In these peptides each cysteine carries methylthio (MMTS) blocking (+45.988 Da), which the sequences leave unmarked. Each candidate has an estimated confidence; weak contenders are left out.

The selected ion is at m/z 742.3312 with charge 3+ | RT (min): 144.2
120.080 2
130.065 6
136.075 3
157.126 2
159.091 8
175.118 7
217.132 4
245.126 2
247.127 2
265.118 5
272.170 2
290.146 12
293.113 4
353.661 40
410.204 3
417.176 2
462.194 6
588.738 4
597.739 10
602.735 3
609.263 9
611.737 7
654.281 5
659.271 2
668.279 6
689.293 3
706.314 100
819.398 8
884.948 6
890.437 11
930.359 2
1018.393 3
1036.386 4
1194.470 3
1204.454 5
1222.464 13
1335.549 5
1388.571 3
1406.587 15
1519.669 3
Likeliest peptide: EYLTEHCGGWLAIPFGDDR (prob. 0.99)
PTMs: only the fixed ones | Elemental formula: C99H141N25O30S2 | Theoretical neutral mass: 2223.9718 Da | Error: +0.0 ppm | Backbone bonds with an ion: 10 of 18 | Protein's organism: Heligmosomoides polygyrus | Observed mass: 2223.972 Da | Order taken from the database: E1-Y2, L3-G9, G16-D17
Peak assignments: 120.080 is imm F; 136.075 is imm Y; 159.091 is imm W; 175.118 is y1; 217.132 is internal PF-CO; 245.126 is internal PF; 265.118 is a2; 290.146 is y2; 293.113 is b2; 353.661 is y6++; 410.204 is y7++; 417.176 is internal PFGD; 462.194 is y4; 602.735 is b10-H2O++; 609.263 is y5; 611.737 is b10++; 659.271 is b11-H2O++; 668.279 is b11++; 689.293 is y6-NH3; 706.314 is y6; 819.398 is y7; 890.437 is y8; 1036.386 is b9; 1194.470 is a10; 1204.454 is b10-H2O; 1222.464 is b10; 1335.549 is b11; 1388.571 is b12-H2O; 1406.587 is b12; 1519.669 is b13

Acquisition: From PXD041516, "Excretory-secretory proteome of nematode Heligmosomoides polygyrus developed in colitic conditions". The sample derives from Heligmosomoides polygyrus bakeri. L4 larvae collected 6 days post infection, cultured in vitro by sex; excretory-secretory proteins trypsin digested; LC-MS/MS on LTQ Orbitrap Elite (HCD); Mascot search against NCBInr Nematoda. The sample: material: excretory-secretory products; time: L4 stage (6 days post infection). The enzyme used for digestion was trypsin. MS instrument: LTQ Orbitrap Elite.